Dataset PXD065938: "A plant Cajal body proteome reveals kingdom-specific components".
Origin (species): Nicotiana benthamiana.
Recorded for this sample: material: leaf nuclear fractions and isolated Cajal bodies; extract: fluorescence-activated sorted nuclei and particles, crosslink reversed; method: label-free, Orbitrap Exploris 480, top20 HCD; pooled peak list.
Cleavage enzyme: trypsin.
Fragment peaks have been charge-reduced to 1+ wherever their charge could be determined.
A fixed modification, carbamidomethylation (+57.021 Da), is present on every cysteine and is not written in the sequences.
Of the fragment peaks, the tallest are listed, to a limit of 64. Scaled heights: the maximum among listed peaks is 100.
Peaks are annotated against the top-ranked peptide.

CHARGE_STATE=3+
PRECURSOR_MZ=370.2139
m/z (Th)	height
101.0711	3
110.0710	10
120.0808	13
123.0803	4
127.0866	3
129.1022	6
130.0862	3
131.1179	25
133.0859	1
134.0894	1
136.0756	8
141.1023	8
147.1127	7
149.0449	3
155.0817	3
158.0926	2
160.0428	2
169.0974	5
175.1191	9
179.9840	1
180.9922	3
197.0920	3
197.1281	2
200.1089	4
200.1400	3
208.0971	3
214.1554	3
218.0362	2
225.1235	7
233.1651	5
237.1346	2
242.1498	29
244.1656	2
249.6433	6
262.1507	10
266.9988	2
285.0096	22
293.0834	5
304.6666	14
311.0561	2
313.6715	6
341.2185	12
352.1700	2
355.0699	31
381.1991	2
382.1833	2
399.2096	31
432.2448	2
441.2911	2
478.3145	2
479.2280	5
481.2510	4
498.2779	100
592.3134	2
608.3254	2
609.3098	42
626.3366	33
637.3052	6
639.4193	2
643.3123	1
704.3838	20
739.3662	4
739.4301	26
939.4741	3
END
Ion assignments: 175.1191 = y1; 399.2096 = y3; 200.1089 = y3++; 498.2779 = y4; 249.6433 = y4++; 626.3366 = y5; 313.6715 = y5++; 242.1498 = b5++; 158.0926 = y1-NH3; 381.1991 = y3-H2O; 382.1833 = y3-NH3; 481.2510 = y4-NH3; 608.3254 = y5-H2O; 609.3098 = y5-NH3; 304.6666 = y5-H2O++; 133.0859 = b3-H2O++; 127.0866 = PG-CO internal; 155.0817 = PG internal; 101.0711 = Q immonium; 110.0710 = H immonium
Peptide: KPGISQVSHR, probability 80%
Neutral mass: 1107.620 Da